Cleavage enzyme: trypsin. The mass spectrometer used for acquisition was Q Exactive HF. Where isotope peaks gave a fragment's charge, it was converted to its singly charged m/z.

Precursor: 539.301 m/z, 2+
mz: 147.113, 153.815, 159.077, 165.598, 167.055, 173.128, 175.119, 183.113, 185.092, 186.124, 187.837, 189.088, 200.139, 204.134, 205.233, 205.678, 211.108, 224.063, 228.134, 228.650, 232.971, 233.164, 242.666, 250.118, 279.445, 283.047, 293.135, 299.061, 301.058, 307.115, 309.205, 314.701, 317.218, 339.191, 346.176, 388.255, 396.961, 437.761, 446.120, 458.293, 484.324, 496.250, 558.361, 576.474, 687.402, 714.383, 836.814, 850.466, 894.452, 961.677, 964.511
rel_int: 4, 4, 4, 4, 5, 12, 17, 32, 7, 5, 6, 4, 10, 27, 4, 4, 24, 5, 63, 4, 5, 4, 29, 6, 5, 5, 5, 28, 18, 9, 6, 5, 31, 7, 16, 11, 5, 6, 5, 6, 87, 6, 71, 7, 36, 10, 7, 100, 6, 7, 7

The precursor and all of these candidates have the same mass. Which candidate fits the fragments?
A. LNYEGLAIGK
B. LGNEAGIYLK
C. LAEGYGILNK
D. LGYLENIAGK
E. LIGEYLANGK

(A)

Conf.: firm
Assignments: 850.466 -> y8, 558.361 -> y6, 228.134 -> b2, 687.402 -> y7, 317.218 -> y3, 204.134 -> y2, 211.108 -> b2-NH3, 388.255 -> y4, 200.139 -> a2, 964.511 -> y9, 186.124 -> y2-H2O, 147.113 -> y1